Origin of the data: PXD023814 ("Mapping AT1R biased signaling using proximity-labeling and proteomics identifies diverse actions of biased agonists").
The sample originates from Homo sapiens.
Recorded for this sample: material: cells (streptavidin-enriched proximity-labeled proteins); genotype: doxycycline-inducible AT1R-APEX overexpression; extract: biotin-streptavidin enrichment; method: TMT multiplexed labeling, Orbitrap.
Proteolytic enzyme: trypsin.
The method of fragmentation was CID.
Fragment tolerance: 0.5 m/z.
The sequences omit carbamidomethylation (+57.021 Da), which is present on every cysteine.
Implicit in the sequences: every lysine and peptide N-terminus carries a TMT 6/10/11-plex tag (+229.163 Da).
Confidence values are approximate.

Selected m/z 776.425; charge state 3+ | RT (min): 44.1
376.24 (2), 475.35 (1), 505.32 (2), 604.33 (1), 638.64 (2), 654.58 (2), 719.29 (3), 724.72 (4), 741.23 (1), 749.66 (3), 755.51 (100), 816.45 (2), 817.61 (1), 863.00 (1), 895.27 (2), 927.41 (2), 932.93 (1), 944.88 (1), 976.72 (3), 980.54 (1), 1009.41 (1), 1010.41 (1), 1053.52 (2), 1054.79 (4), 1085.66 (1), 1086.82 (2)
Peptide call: M(ox)SINAEEVVVGDLVEVK with a sodium ion in place of a proton (+21.982 Da) (unlocalised) (low)
Measured neutral mass: 2326.253 Da
Marked peaks: 816.45 = y5, 719.29 = y11++, 976.72 = b16++, 817.61 = y5 M+1